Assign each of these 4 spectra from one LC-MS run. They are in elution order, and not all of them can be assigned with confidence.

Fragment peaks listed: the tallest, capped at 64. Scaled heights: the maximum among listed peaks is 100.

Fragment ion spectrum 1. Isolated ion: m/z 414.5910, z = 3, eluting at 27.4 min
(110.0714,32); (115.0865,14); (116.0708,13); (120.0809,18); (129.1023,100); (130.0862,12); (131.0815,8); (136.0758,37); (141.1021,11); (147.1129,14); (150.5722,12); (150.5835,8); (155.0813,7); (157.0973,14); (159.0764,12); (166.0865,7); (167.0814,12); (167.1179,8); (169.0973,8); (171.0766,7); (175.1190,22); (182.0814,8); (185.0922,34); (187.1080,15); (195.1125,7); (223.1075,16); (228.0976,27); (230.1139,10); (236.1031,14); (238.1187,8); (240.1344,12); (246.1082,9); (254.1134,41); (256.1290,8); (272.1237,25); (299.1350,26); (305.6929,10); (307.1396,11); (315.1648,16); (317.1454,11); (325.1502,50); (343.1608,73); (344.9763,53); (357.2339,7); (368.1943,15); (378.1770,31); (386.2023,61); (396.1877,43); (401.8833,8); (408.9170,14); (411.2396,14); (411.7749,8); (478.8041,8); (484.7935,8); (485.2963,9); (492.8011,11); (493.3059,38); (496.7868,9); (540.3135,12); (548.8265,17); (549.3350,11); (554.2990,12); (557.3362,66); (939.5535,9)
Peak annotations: nothing assigned
Putative peptide: none found

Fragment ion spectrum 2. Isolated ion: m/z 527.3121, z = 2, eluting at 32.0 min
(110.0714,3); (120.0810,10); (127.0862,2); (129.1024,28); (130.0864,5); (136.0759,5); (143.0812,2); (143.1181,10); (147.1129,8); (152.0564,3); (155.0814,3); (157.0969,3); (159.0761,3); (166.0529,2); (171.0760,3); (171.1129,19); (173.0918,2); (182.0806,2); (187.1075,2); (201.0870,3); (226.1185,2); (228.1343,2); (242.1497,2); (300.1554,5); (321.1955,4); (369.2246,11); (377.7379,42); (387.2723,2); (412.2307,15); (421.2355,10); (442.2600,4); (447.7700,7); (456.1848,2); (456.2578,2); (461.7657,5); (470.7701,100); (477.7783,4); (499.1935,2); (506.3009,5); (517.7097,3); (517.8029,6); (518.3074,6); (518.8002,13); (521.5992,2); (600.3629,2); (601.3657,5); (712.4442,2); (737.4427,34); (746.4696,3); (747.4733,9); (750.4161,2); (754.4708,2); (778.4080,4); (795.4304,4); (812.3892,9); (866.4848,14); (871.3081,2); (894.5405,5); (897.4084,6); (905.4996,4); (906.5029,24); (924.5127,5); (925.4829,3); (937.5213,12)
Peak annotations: 387.2723 (y3), 754.4708 (y6), 377.7379 (y6^2), 442.2600 (y7^2), 477.7783 (y8^2), 171.1129 (b2), 300.1554 (b3), 412.2307 (b7^2), 461.7657 (b8^2), 737.4427 (y6-NH3), 369.2246 (y6-NH3^2), 866.4848 (y7-NH3), 937.5213 (y8-NH3), 905.4996 (b8-NH3), 143.1181 (a2), 518.3074 (precursor-H2O^2), 518.8002 (precursor-NH3^2)
Putative peptide: VAEPNRRVL
Estimated confidence: high, 95%
Next best: none close

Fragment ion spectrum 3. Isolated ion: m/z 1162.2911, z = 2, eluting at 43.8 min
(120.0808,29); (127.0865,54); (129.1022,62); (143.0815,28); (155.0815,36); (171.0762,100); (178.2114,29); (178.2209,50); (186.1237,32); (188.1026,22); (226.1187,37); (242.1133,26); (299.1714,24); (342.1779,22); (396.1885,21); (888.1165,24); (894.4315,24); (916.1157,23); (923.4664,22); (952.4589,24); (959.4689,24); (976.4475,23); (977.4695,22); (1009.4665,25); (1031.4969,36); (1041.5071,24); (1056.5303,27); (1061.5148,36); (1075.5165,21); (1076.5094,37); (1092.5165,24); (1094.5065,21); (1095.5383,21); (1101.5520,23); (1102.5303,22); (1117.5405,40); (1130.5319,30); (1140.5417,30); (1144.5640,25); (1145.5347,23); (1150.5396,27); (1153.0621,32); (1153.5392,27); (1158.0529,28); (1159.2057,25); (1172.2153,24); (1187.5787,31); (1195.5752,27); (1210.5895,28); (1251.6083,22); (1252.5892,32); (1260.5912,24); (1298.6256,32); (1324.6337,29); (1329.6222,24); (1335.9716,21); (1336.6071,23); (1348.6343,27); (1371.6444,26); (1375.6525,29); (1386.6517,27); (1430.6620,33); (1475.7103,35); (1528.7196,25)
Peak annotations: nothing assigned
Putative peptide: not identified

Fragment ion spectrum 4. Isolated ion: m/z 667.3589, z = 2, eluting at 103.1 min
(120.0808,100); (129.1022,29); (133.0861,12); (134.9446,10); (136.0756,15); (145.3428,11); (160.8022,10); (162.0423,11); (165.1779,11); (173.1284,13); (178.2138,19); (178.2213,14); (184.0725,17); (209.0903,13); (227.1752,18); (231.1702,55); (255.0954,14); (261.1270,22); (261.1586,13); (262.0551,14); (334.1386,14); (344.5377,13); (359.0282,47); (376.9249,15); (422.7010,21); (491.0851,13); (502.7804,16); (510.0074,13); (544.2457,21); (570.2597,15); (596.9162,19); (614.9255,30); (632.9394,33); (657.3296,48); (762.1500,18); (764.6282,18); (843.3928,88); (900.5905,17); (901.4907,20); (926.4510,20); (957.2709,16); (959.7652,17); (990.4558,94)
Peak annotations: 231.1702 (y2), 261.1270 (b2), 544.2457 (b5), 657.3296 (b6), 843.3928 (b8), 990.4558 (b9), 227.1752 (internal-IL), 261.1586 (internal-FI), 334.1386 (internal-GEF), 120.0808 (immonium F)
Putative peptide: M[+15.9949]LDPAIGEFILV
Estimated confidence: high, 90%
Next best: none close

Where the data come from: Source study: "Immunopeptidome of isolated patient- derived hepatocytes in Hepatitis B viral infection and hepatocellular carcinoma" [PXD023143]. Origin (species): Homo sapiens. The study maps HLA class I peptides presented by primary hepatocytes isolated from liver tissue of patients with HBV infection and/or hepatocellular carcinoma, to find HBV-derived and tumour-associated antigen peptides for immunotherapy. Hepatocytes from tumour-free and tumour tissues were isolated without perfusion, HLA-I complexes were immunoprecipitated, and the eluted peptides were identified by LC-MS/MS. The peptides under study were measured in the absence of a protease digestion step. Fragmentation: HCD; instrument: Orbitrap Fusion Lumos.